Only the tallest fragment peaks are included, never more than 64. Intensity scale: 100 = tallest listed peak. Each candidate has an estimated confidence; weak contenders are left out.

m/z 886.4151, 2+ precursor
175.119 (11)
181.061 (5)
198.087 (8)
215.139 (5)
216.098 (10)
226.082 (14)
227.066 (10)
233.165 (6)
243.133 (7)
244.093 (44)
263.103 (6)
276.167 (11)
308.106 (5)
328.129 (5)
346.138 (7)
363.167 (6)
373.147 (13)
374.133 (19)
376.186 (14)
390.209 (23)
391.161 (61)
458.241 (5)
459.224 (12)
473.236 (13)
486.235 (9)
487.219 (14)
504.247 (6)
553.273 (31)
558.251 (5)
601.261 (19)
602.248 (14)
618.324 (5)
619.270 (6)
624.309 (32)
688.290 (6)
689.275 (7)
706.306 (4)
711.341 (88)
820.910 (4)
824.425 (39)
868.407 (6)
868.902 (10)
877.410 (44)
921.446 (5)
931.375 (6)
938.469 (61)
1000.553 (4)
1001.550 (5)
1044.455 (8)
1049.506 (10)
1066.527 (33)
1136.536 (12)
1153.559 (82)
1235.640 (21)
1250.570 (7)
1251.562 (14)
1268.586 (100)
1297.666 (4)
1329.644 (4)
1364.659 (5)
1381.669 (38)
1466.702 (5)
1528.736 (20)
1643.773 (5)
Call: QDFLDSQNLSAYNTR, very high, 99%
Formula: C75H114N22O28; Calculated mass: 1770.8173 Da; Error: -0.9 ppm; Intensity explained: 86%; Bonds covered: 14 of 14; Residues the ladder does not order: none
Peak annotations:
- y1, 175.119
- y2, 276.167
- y3, 390.209
- y4, 553.273
- y5, 624.309
- y6, 711.341
- y7, 824.425
- y8, 938.469
- y9, 1066.527
- y10, 1153.559
- y11, 1268.586
- y12, 1381.669
- y13, 1528.736
- y14, 1643.773
- b2, 244.093
- b3, 391.161
- b4, 504.247
- b5, 619.270
- b6, 706.306
- y8-NH3, 921.446
- y9-NH3, 1049.506
- y10-NH3, 1136.536
- y11-H2O, 1250.570
- y11-NH3, 1251.562
- b2-H2O, 226.082
- b2-NH3, 227.066
- b3-H2O, 373.147
- b3-NH3, 374.133
- b4-H2O, 486.235
- b4-NH3, 487.219
- b5-H2O, 601.261
- b5-NH3, 602.248
- b6-H2O, 688.290
- b6-NH3, 689.275
- b8-NH3, 931.375
- b9-NH3, 1044.455
- a2, 216.098
- a3, 363.167
- parent-H2O^2, 877.410
- internal DF, 263.103
- internal DFL, 376.186

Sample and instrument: The sample comes from Homo sapiens. Recorded for this sample: run type: fraction series; strain: Hep3B; material: cells; health: hepatocellular carcinoma; method: Q Exactive, data-dependent LC-MS/MS; fraction: fraction 3. MS/MS fragmentation: HCD.